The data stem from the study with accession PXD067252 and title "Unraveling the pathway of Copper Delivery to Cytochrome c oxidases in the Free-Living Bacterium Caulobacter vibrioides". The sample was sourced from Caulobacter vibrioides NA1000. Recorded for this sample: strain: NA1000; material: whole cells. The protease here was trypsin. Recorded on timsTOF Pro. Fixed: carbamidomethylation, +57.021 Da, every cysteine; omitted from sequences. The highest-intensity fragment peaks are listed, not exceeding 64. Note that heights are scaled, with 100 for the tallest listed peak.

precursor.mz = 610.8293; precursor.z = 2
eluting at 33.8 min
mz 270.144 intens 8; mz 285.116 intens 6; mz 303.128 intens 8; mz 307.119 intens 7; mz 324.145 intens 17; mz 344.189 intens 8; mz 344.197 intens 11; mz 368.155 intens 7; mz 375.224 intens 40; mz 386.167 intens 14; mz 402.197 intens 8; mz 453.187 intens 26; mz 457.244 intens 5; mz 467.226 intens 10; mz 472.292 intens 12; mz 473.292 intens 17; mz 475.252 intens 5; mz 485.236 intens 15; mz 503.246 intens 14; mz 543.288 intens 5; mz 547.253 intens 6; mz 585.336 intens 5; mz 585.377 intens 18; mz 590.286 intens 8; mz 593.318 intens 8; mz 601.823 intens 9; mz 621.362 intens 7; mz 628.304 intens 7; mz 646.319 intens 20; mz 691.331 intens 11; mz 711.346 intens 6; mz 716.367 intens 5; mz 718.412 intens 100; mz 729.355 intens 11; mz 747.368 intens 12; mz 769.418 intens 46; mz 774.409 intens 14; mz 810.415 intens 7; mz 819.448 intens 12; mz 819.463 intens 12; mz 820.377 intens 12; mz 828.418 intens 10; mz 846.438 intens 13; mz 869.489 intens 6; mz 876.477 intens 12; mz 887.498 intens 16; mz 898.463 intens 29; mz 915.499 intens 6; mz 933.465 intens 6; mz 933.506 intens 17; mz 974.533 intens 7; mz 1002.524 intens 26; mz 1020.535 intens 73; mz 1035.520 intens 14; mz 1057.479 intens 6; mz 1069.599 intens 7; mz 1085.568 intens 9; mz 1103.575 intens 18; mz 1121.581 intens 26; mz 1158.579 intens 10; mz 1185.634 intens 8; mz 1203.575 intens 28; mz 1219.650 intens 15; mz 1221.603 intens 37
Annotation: 375.22 is y3+ +KID, 621.36 is y5+ +FV, 718.41 is y6+ +P, 819.46 is y7+ +T, 876.48 is y8+ +G, 933.51 is y9+ +G, 1020.54 is y10+ +S, 1121.58 is y11+ +T, 402.20 is b5+, 503.25 is b6+ +T, 747.37 is b8+ +PF, 846.44 is b9+ +V, 974.53 is b10+ +K, 915.50 is y9-H2O+, 1002.52 is y10-H2O+, 1103.58 is y11-H2O+, 270.14 is b3-H2O+, 485.24 is b6-H2O+, 729.36 is b8-H2O+, 828.42 is b9-H2O+, 1069.60 is b11-H2O+, 475.25 is a6+, 601.82 is precursor-H2O++, 303.13 is int(TSGG), 344.20 is int(PFV), 472.29 is int(PFVK), 585.38 is int(PFVKI)
What it could be: {"VTSGGTPFVKID": "99%"}
PTMs: none
Formula: C55H89N13O18
Calculated monoisotopic mass: 1219.6449 Da
Backbone bonds with an ion: 10 of 11
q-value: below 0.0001
Observed mass: 1219.644 Da
Stretches of unproven order: I11-D12
Further peaks fit a co-eluting peptide: NWNELIRPEKPQIETGADATR (4+), giving 590.29 is y6+, 820.38 is y8+, 933.47 is y9+, 1158.58 is y11+